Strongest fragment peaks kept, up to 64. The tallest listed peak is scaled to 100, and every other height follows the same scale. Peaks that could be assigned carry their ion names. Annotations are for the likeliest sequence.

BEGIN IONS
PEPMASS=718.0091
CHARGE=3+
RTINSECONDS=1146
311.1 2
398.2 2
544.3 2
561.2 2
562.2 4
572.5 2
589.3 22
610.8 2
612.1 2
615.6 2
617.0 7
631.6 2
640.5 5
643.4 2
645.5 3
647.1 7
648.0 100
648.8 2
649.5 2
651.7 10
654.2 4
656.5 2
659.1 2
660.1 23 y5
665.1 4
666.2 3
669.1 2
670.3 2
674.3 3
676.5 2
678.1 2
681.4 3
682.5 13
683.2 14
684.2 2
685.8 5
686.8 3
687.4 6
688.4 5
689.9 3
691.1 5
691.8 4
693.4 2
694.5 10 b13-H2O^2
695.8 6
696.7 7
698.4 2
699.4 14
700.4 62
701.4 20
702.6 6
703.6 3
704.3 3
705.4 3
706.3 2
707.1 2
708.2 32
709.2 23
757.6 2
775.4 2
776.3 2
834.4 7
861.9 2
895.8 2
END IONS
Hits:
1) (cam)-ASRLSSTDSNSELSDEQLR (35%)

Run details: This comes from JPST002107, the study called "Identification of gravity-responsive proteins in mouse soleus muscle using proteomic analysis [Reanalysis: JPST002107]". Biological source: Mus musculus. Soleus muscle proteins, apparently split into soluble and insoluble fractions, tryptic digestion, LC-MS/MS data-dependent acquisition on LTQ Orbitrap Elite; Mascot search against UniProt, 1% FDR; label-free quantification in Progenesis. Experimental condition: strain: C57BL/6J; material: soleus muscle; treatment: hindlimb unloading. The digestion used trypsin. These spectra were measured on LTQ Orbitrap Elite. The fragment scans are low resolution (about ±0.5 m/z).